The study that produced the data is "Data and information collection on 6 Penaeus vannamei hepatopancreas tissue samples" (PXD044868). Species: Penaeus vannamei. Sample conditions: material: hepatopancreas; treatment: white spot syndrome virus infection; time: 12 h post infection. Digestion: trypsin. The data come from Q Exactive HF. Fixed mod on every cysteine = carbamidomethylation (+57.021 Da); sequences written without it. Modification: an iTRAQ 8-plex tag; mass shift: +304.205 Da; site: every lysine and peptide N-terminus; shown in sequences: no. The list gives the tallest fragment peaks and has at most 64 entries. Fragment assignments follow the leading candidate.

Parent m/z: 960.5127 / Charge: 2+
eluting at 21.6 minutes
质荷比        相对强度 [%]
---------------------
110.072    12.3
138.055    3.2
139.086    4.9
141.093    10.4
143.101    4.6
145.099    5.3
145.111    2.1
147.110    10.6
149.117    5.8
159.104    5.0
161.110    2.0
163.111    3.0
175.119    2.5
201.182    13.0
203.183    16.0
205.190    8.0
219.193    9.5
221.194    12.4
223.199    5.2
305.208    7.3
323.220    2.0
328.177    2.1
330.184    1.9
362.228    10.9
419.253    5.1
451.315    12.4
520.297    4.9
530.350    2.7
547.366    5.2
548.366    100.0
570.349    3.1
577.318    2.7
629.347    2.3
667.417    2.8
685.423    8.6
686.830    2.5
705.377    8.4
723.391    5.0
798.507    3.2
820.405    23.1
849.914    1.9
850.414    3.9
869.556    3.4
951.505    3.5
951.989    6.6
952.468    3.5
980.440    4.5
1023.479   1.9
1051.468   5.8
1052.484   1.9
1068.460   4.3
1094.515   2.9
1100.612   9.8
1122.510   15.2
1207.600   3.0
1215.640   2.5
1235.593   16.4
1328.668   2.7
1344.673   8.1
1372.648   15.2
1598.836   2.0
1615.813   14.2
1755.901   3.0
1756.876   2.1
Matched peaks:
ion	m/z
immonium H	110.072
tag ion	305.208
b1	362.228
b2	419.253
y1	451.315
b3	520.297
y2	548.366
b4	577.318
y3-18	667.417
y3	685.423
b11^2	686.830
b5	705.377
y4	798.507
b6	820.405
y5	869.556
precursor-18^2	951.505
precursor-17^2	951.989
b7	980.440
a8	1023.479
b8	1051.468
a9	1094.515
y7	1100.612
b9	1122.510
a10	1207.600
y8	1215.640
b10	1235.593
b11	1372.648
First choice: GGTGQN[Deamidated]CAALHPK (99%)
PTMs: deamidation on N6 | Chemical formula: C67[13C]14H134N24[15N]2O25S | Error: -1.9 ppm | Explained intensity: 60% | Bonds covered: 12 of 12 | Source protein: Lectin D (C7M84_010890, A0A423T2W8) | Protein positions: 126-138 | Taxon: Penaeus vannamei | Residues whose order the peaks leave open: none